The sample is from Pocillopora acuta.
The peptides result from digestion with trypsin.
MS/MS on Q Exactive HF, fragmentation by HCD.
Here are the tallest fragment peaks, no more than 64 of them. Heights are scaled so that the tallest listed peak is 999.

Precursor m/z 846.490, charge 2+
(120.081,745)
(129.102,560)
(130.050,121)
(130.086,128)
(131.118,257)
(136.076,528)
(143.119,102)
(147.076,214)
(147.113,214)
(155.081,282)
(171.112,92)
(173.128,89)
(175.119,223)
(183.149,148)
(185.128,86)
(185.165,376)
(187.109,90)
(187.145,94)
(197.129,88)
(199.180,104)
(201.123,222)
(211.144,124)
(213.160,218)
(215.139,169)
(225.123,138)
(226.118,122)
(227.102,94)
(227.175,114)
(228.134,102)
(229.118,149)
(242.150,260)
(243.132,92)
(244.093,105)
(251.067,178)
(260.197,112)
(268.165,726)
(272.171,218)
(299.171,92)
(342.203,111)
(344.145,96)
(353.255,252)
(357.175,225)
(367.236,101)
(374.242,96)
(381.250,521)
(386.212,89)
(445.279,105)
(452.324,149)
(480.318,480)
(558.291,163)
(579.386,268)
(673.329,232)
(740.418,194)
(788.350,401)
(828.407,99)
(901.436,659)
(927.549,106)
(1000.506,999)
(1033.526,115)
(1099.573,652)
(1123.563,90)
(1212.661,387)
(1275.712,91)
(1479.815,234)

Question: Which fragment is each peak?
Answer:
  175.119 y1 +R
  272.171 y2 +P
  386.212 y3 +N
  558.291 y5 +TA
  673.329 y6 +D
  788.350 y7 +D
  901.436 y8 +L
  1000.506 y9 +V
  1099.573 y10 +V
  1212.661 y11 +L
  1479.815 y14 +PGL
  740.418 y14²⁺
  213.160 b2 +VI
  367.236 b4 +PG
  480.318 b5 +L
  185.165 a2
  452.324 a5
  268.165 int(IPG)
  344.145 int(LDD)
  381.250 int(IPGL)
  579.386 int(PGLLVV)

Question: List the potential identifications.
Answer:
1) VIPGLLVVLDDTANPR, 99%

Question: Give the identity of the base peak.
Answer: m/z 1000.506, ion y9, the last 9 residues (VLDDTANPR), charge 1+.

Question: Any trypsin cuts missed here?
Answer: None.

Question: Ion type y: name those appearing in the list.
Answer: y1, y2, y3, y5, y6, y7, y8, y9, y10, y11 and y14.

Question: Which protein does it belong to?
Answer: TOG domain-containing protein (pdam_00001280, A0A3M6TL61, Pocillopora damicornis), residues 416 to 431; number of other genes with the same peptide: 1.